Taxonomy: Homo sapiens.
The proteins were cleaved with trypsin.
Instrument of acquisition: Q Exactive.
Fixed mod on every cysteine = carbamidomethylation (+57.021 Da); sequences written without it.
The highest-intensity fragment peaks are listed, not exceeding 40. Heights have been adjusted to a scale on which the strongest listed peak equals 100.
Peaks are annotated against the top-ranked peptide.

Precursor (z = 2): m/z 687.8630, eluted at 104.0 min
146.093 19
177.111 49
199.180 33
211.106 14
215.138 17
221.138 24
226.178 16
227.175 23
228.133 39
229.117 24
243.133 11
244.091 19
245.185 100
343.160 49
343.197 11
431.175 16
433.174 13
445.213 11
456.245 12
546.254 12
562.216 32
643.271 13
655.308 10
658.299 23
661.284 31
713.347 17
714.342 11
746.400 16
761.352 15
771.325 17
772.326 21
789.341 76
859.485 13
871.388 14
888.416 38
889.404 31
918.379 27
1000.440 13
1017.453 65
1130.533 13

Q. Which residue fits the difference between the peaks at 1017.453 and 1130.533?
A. It works out to 113.080, which fits leucine or isoleucine (L/I) (residue mass 113.084).

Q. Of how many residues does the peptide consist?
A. Its length is 12 residues.

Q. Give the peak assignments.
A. 211.106: b2-NH3+ | 215.138: int EI-CO | 227.175: y2-H2O+ | 228.133: b2+ | 229.117: int DL | 243.133: int EI | 244.091: int QD | 245.185: y2+ | 343.160: b3+ | 431.175: int DLSD | 433.174: int SDMV | 456.245: b4+ | 658.299: b6+ | 761.352: a7+ | 771.325: b7-H2O+ | 789.341: b7+ | 871.388: b8-NH3+ | 888.416: b8+ | 1017.453: b9+ | 1130.533: b10+

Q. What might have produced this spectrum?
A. VQDLSDMVEILI [0.99]

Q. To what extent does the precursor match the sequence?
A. The m/z calculates to 687.8629, so the error is +0.2 ppm.

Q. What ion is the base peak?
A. The ion at m/z 245.185 is y2+, corresponding to the last 2 residues (LI), charge 1+.

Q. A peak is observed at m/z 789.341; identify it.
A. The signal at m/z 789.341 corresponds to b7+, namely the first 7 residues (VQDLSDM), charge 1+.